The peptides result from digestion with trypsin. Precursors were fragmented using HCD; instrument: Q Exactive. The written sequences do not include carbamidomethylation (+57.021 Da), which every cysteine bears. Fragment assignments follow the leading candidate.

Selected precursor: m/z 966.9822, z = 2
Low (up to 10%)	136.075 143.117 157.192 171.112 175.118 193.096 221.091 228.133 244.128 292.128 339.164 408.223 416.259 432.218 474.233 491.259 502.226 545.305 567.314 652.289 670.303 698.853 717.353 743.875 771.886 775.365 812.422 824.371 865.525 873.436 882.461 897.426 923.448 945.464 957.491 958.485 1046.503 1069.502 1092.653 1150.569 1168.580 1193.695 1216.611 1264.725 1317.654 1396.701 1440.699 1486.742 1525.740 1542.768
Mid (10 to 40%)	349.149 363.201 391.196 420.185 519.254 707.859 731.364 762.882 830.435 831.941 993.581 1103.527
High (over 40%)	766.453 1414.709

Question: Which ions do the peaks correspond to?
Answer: 175.118 = y1, 432.218 = y3, 545.305 = y4, 731.364 = y6, 945.464 = y8, 1046.503 = y9, 1216.611 = y11, 1317.654 = y12, 1414.709 = y13, 707.859 = y13(2+), 1542.768 = y14, 771.886 = y14(2+), 171.112 = b2, 228.133 = b3, 391.196 = b4, 519.254 = b5, 717.353 = b7, 830.435 = b8, 1103.527 = b11, 1396.701 = y13-H2O, 698.853 = y13-H2O(2+), 1525.740 = y14-NH3, 762.882 = y14-H2O(2+), 502.226 = b5-NH3, 812.422 = b8-H2O, 143.117 = a2, 363.201 = a4, 491.259 = a5, 193.096 = int. GY-CO, 221.091 = int. GY, 292.128 = int. YQ, 349.149 = int. GYQ, 136.075 = immonium Y

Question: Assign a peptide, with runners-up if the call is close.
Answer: AVGYQPTLGTDVGELQER (very strong, 99%)

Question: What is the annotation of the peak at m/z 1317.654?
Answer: m/z 1317.654 = y12; the last 12 residues (TLGTDVGELQER), charge 1+.

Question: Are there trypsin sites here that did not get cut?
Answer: No missed sites.

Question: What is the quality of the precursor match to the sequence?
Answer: The mass error is -4.7 ppm, as the calculated m/z is 966.9867.

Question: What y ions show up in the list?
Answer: y1, y3, y4, y6, y8, y9, y11, y12, y13 and y14.